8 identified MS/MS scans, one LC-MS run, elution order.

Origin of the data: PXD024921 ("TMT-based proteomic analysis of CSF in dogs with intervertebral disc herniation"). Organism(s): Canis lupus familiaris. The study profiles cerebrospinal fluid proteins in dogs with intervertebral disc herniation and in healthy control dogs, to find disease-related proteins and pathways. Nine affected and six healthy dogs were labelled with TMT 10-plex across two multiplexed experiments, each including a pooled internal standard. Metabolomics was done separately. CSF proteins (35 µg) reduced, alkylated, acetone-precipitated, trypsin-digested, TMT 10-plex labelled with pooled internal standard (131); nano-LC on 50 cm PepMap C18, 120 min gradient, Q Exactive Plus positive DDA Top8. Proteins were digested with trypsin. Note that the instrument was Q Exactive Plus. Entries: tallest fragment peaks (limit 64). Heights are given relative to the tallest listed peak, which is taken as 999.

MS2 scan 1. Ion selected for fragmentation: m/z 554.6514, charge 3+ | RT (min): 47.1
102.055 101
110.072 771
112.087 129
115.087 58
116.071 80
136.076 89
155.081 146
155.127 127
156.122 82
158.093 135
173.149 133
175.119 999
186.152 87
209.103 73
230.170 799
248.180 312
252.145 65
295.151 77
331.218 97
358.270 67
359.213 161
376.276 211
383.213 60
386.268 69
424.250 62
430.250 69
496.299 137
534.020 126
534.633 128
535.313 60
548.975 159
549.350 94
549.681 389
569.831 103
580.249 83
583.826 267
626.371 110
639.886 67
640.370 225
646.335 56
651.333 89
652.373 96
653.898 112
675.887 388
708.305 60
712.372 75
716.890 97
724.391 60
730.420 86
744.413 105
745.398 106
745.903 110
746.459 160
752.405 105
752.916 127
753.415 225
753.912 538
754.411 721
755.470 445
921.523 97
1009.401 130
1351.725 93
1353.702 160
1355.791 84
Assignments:
mz,ion
175.119,y1 +R
383.213,y3 +AH
496.299,y4 +I
712.372,y6 +SE
535.313,y7^2 +K[TMT6plex]
652.373,y9^2 +AY
359.213,b1 +[TMT6plex]-E
430.250,b2 +A
583.826,b6^2
640.370,b7^2 +I
675.887,b8^2 +A
744.413,b9^2 +H
158.093,y1-NH3
295.151,y2-NH3
331.218,a1
548.975,parent-NH3^3
102.055,Imm-E
110.072,Imm-H
112.087,Imm-R-NH3
136.076,Imm-Y
230.170,tag ion
Assignment: [TMT6plex]-EAYK[TMT6plex]SEIAHR
Certainty: firm, 99%

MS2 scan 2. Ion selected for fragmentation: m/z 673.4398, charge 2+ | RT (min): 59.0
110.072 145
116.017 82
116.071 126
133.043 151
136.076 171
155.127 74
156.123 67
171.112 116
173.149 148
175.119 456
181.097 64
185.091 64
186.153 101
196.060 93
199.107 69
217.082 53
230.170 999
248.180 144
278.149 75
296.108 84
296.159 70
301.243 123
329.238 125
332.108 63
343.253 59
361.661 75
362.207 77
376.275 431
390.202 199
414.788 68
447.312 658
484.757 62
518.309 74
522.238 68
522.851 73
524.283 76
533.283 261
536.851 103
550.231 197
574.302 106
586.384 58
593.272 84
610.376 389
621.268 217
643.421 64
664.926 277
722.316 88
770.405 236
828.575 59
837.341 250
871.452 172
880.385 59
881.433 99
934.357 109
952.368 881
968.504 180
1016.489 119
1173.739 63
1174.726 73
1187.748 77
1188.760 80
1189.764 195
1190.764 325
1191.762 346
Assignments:
mz,ion
175.119,y1 +R
518.309,y4 +PFV
343.253,b1 +[TMT6plex]-L
828.575,b3 +K[TMT6plex]Q
536.851,b5^2 +PF
586.384,b6^2 +V
664.926,parent-NH3^2
230.170,tag ion
Assignment: [TMT6plex]-LK[TMT6plex]QPFVR
Certainty: good, 90%
Probable second peptide in the scan: [TMT6plex]-C[Carbamidomethyl]C[Carbamidomethyl]ATDDPPTC[Carbamidomethyl]YAK[TMT6plex] (3+, m/z 672.98): y1 376.275, y2 447.312, b2 550.231, y3 610.376, b3 621.268, b4 722.316, y4 770.405, b5 837.341, y5 871.452, b6 952.368, y6 968.504

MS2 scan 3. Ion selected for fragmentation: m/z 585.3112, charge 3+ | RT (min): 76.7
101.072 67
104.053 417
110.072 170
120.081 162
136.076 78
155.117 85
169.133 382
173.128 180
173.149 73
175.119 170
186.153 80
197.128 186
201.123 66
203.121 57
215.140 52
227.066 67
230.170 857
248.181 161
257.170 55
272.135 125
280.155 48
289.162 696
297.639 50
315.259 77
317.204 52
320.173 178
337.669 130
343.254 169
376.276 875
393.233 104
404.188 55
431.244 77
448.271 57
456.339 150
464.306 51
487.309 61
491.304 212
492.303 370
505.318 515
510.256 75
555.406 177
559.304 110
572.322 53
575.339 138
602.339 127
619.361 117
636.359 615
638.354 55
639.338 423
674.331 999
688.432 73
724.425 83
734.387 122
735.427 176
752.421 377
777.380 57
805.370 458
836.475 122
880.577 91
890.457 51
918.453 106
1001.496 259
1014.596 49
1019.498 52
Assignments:
mz,ion
376.276,y1 +K[TMT6plex]
505.318,y2 +E
636.359,y3 +M
735.427,y4 +V
836.475,y5 +T
317.204,b1 +[TMT6plex]-S
431.244,b2 +N
559.304,b3 +Q
674.331,b4 +D
805.370,b5 +M
918.453,b6 +L
1019.498,b7 +T
487.309,y2-H2O
1001.496,b7-H2O
777.380,a5
890.457,a6
101.072,Imm-Q
104.053,Imm-M
230.170,tag ion
Assignment: [TMT6plex]-SNQDMLTVMEK[TMT6plex]
Certainty: firm, 99%
Probable second peptide in the scan: [TMT6plex]-YVM[Oxidation]LPVADQDK[TMT6plex] (3+, m/z 584.99): y2 491.304, b2 492.303, y3 619.361, b3 639.338, y4 734.387, b4 752.421

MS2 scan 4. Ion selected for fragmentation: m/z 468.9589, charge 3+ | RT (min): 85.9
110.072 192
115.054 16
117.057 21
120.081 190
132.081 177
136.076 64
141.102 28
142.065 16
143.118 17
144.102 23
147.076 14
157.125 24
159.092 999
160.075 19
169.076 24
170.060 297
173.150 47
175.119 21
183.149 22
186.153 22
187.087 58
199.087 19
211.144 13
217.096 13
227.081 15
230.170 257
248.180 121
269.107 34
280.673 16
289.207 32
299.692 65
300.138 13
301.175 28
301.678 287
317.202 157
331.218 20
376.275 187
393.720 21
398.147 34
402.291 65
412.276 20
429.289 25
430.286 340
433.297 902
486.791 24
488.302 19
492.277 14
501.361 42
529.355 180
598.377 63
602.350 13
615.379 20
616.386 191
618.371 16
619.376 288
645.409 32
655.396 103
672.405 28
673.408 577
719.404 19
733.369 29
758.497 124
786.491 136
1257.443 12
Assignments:
mz,ion
376.275,y1 +K[TMT6plex]
433.297,y2 +G
619.376,y3 +W
317.202,b1 +[TMT6plex]-S
430.286,b2 +L
529.355,b3 +V
616.386,b4 +S
673.408,b5 +G
786.491,b6 +L
602.350,y3-NH3
301.678,y3-NH3^2
412.276,b2-H2O
598.377,b4-H2O
655.396,b5-H2O
289.207,a1
402.291,a2
501.361,a3
645.409,a5
758.497,a6
159.092,Imm-W
230.170,tag ion
Assignment: [TMT6plex]-SLVSGLWGK[TMT6plex]
Certainty: firm, 99%

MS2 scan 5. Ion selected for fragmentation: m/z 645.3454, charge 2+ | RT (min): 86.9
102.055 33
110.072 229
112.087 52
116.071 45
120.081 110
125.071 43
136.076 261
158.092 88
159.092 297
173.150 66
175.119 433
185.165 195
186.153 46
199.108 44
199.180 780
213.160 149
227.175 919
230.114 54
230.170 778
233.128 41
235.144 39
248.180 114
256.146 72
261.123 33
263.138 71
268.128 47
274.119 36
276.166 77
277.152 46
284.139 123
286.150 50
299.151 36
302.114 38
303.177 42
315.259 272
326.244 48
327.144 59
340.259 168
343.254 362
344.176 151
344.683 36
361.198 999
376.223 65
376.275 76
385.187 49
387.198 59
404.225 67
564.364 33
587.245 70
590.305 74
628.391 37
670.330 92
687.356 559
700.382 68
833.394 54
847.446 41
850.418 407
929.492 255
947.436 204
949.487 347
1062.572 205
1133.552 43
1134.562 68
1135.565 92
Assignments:
mz,ion
175.119,y1 +R
361.198,y2 +W
947.436,y7
343.254,b1 +[TMT6plex]-L
628.391,b4 +PTS
929.492,b6 +WD
158.092,y1-NH3
315.259,a1
587.245,internal-PTSWD
112.087,Imm-R-NH3
159.092,Imm-W
230.170,tag ion
Assignment: [TMT6plex]-LPTSWDWR
Certainty: good, 95%

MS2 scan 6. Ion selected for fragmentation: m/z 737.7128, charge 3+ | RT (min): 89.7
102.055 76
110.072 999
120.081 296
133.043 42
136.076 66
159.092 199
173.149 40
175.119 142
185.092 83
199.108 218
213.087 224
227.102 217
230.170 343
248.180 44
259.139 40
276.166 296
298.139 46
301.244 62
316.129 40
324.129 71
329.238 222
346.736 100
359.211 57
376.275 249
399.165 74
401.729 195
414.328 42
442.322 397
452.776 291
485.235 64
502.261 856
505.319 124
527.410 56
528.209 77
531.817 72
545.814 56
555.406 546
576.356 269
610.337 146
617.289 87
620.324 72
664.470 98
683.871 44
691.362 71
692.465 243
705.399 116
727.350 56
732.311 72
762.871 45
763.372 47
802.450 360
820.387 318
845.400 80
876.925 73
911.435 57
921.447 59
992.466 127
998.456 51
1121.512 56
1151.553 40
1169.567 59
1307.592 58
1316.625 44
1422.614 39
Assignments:
mz,ion
175.119,y1 +R
276.166,y2 +T
502.261,y4 +PE
617.289,y5 +D
732.311,y6 +D
845.400,y7 +L
992.466,y8 +F
1121.512,y9 +E
1307.592,y10 +W
1422.614,y11 +D
329.238,b1 +[TMT6plex]-V
442.322,b2 +I
555.406,b3 +I
692.465,b4 +H
346.736,b4^2
452.776,b6^2 +PD
545.814,b7^2 +W
610.337,b8^2 +E
683.871,b9^2 +F
259.139,y2-NH3
485.235,y4-NH3
301.244,a1
414.328,a2
527.410,a3
664.470,a4
185.092,internal-PD-CO
199.108,internal-PE-CO
213.087,internal-PD
227.102,internal-PE
316.129,internal-WE
399.165,internal-PDW
528.209,internal-PDWE
102.055,Imm-E
110.072,Imm-H
120.081,Imm-F
159.092,Imm-W
230.170,tag ion
Assignment: [TMT6plex]-VIIHPDWEFLDDPETR
Certainty: firm, 99%

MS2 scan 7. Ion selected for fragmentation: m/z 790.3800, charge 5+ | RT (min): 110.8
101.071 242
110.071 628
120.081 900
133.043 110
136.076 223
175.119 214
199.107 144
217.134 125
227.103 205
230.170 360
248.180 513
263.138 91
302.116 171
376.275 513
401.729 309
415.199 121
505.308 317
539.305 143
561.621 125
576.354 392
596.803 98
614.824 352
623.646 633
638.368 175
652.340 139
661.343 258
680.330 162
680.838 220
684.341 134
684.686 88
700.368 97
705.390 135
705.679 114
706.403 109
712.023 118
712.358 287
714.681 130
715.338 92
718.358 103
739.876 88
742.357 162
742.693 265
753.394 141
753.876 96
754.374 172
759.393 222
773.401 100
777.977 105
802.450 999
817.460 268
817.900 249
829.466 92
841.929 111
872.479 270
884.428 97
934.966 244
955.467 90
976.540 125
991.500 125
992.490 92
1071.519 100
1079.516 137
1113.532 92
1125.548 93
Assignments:
mz,ion
175.119,y1 +R
539.305,y4 +NLH
638.368,y5 +V
753.394,y6 +D
884.428,y7 +M
955.467,y8 +A
829.466,b5
976.540,b6 +F
614.824,b8^2 +HD
680.330,b9^2 +M
753.876,b10^2 +F
817.900,b11^2 +Q
101.071,Imm-Q
110.071,Imm-H
120.081,Imm-F
230.170,tag ion
680.838,b9^2 iso1
754.374,b10^2 iso1
Assignment: [TMT6plex]-FQPLNFHDMFQPFFDM[Oxidation]IHQAQQAMDVNLHR
Certainty: good, 85%

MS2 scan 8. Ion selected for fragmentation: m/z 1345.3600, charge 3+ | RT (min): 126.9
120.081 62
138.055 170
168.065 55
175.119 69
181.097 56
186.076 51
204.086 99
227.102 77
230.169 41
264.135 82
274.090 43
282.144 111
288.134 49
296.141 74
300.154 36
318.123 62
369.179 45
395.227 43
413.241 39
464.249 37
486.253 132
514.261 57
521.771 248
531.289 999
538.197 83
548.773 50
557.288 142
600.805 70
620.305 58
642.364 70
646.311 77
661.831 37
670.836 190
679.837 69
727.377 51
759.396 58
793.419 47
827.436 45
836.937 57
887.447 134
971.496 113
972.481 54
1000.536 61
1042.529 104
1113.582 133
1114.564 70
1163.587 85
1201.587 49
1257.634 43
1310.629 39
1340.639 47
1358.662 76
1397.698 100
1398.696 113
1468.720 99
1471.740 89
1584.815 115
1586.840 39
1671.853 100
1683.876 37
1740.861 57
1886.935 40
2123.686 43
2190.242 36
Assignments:
mz,ion
175.119,y1 +R
531.289,y5
646.311,y6 +D
759.396,y7 +L
887.447,y9 +GA
1000.536,y10 +L
1163.587,y11 +Y
1397.698,y13 +SF
1468.720,y14 +A
1886.935,y18
514.261,y5-NH3
1042.529,y20-NH3^2
642.364,b4-CH4SO
971.496,b7-CH4SO
1358.662,b12-CH4SO
1471.740,b13-CH4SO
282.144,internal-PTT-H2O
300.154,internal-PTT
120.081,Imm-F
230.169,tag ion
1398.696,y13 iso1
Assignment: [TMT6plex]-M[Oxidation]LSESQNAASGTILSPTTLFGTLASFYLGALDPTASR
Certainty: good, 90%